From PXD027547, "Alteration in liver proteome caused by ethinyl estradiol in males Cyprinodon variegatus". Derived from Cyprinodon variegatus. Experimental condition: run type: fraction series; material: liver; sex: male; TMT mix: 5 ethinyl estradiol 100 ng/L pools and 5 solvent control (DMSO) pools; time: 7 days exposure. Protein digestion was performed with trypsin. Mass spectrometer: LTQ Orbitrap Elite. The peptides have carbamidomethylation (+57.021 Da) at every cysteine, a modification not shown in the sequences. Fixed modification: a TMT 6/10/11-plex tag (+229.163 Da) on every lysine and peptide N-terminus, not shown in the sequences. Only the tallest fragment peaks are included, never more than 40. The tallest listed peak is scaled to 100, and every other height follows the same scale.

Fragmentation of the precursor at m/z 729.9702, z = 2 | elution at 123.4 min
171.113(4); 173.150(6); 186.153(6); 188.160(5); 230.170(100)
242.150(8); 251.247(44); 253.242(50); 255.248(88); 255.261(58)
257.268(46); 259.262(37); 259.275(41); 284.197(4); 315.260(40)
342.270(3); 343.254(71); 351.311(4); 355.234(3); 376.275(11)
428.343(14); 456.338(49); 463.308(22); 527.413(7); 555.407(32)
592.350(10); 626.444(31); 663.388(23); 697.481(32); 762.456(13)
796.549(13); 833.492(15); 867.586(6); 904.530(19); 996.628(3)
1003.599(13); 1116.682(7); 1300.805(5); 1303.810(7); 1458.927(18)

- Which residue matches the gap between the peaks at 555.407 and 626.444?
  The interval measures 71.037 and matches alanine (A), residue mass 71.037.

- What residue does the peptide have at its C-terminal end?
  The residue is lysine (K).

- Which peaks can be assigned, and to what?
  376.28: y1; 463.31: y2; 592.35: y3; 663.39: y4; 762.46: y5; 833.49: y6; 904.53: y7; 1003.60: y8; 1116.68: y9; 343.25: b1; 456.34: b2; 555.41: b3; 626.44: b4; 697.48: b5; 796.55: b6; 867.59: b7; 996.63: b8; 315.26: a1; 428.34: a2; 527.41: a3; 1458.93: parent; 171.11: int(VA); 242.15: int(VAA); 284.20: int(IVA); 355.23: int(IVAA); 230.17: tag ion

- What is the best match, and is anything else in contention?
  LIVAAVAESK
ID confidence: 99%

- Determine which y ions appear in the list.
  y1, y2, y3, y4, y5, y6, y7, y8 and y9.

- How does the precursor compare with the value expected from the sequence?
  Theoretical m/z = 729.9684, thus error = +2.4 ppm.